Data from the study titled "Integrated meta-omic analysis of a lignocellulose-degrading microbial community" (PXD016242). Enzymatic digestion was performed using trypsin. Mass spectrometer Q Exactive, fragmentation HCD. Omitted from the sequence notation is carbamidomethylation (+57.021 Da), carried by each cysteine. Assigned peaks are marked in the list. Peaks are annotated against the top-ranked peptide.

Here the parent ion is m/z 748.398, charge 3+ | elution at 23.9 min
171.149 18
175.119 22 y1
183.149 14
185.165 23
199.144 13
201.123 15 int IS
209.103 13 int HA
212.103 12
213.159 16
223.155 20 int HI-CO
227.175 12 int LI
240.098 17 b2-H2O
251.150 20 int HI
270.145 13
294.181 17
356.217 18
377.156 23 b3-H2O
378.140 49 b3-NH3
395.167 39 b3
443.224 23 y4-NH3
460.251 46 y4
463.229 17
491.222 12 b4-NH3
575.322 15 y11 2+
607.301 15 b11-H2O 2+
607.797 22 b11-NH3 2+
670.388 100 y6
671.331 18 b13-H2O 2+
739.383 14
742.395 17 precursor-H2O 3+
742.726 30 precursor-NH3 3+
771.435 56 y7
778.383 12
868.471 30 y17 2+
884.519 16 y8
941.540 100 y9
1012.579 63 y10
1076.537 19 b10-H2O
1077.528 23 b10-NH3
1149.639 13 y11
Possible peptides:
- QEHISSLIADHAGLTPIPSTR	99%
Bonds covered: 10 of 20
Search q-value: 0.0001
Precursor neutral mass: 2242.172 Da
Order not fixed by the main ion series: Q1-H3, S5-D10, P16-I17, P18-T20